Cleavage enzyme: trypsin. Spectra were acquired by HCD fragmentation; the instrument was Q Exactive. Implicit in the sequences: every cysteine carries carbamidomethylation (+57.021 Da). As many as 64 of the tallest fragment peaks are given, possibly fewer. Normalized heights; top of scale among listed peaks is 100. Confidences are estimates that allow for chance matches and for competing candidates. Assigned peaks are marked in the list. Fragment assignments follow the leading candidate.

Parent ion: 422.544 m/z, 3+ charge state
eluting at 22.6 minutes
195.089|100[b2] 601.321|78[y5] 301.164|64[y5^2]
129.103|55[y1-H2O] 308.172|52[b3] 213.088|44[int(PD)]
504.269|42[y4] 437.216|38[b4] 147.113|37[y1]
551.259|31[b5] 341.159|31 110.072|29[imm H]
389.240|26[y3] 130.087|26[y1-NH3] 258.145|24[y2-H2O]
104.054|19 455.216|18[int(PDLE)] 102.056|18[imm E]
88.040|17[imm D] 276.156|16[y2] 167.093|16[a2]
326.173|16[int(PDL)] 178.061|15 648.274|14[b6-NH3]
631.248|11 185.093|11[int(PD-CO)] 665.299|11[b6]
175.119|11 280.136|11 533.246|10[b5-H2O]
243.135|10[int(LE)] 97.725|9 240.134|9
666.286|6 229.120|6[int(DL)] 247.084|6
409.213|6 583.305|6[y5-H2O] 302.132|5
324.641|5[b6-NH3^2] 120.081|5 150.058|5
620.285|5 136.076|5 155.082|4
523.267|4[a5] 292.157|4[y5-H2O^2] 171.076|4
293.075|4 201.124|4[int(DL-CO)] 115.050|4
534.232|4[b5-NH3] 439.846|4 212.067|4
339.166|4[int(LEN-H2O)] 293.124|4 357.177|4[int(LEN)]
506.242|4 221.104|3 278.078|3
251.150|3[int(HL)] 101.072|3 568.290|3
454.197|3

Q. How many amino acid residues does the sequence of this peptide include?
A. The peptide is 11 residues long.

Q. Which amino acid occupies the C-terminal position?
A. Lysine, K.

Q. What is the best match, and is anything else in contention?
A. {"GHLENNPDLEK": 0.99}